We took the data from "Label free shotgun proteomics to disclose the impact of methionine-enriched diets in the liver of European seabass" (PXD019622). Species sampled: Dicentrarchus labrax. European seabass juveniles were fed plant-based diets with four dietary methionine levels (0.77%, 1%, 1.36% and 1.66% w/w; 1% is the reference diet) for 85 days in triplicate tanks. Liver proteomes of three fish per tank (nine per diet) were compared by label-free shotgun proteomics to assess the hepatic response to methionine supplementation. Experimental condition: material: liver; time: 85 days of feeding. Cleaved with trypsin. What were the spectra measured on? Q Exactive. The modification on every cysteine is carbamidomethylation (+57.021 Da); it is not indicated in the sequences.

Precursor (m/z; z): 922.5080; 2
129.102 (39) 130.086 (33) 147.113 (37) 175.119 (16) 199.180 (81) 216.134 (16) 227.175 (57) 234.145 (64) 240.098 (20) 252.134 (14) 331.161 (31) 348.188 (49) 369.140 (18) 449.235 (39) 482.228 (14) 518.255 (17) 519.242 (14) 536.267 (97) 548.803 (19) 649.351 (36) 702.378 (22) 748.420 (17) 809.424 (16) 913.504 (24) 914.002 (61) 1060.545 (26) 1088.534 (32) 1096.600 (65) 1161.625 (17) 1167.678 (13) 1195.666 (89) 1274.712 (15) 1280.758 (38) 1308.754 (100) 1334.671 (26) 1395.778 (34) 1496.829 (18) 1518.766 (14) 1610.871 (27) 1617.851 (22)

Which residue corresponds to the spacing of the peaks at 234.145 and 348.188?
The gap equals 114.043 and corresponds to asparagine (N), which has a residue mass of 114.043.

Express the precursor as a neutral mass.
Mass (neutral) 1843.001 Da, computed as (m/z − 1.00728) × 2.

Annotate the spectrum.
y(1) = 147.11, y(2) = 234.15, y(3) = 348.19, y(4) = 449.24, y(5) = 536.27, y(6) = 649.35, y(7) = 748.42, y(10) = 1161.63, y(11) = 1274.71, y(12)²⁺ = 702.38, y(13) = 1518.77, y(14) = 1617.85, y(14)²⁺ = 809.42, b(2) = 227.18, b(9) = 1096.60, b(9)²⁺ = 548.80, b(10) = 1195.67, b(11) = 1308.75, b(12) = 1395.78, b(13) = 1496.83, b(14) = 1610.87, y(1)-H2O = 129.10, y(1)-NH3 = 130.09, y(2)-H2O = 216.13, y(3)-NH3 = 331.16, y(5)-H2O = 518.26, y(5)-NH3 = 519.24, a(2) = 199.18, a(10) = 1167.68, a(11) = 1280.76, precursor-H2O²⁺ = 913.50, precursor-NH3²⁺ = 914.00

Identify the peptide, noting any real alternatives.
IIVDELRQEVISTNSK
Confidence: high

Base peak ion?
m/z 1308.754 corresponds to b(11), i.e. the first 11 residues (IIVDELRQEVI), charge 1+.

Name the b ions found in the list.
b2, b9, b10, b11, b12, b13 and b14.

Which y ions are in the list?
y1, y2, y3, y4, y5, y6, y7, y10, y11, y12, y13 and y14.

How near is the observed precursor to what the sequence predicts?
Error -2.0 ppm vs. calculated m/z 922.5098.